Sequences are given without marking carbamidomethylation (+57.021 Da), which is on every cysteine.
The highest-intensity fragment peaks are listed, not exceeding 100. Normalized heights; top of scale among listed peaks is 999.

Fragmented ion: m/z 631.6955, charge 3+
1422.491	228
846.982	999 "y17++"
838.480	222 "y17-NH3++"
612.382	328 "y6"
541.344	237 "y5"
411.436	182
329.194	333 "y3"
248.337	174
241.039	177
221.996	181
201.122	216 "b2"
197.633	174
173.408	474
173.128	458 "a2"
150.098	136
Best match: SIATLLHGAGVNFAVLGPR (60%)
Neutral mass: 1892.065 Da

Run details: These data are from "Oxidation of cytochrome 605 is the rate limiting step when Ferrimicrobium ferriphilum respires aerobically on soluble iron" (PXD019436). The sample analysed here came from Ferrimicrobium acidiphilum DSM 19497. The study asks which respiratory proteins let the acidophilic actinobacterium Ferrimicrobium acidiphilum oxidise extracellular ferrous iron, combining in situ absorbance kinetics on intact cells with genomic and proteomic analysis. For the proteome, a single cell pellet was digested and fractionated offline into 12 fractions, each analysed by LC-MS/MS. Conditions of this sample: strain: DSM 19497; material: cells. Enzyme used for proteolysis: trypsin. The peptide ions were fragmented by HCD; the mass spectrometer was Orbitrap Fusion.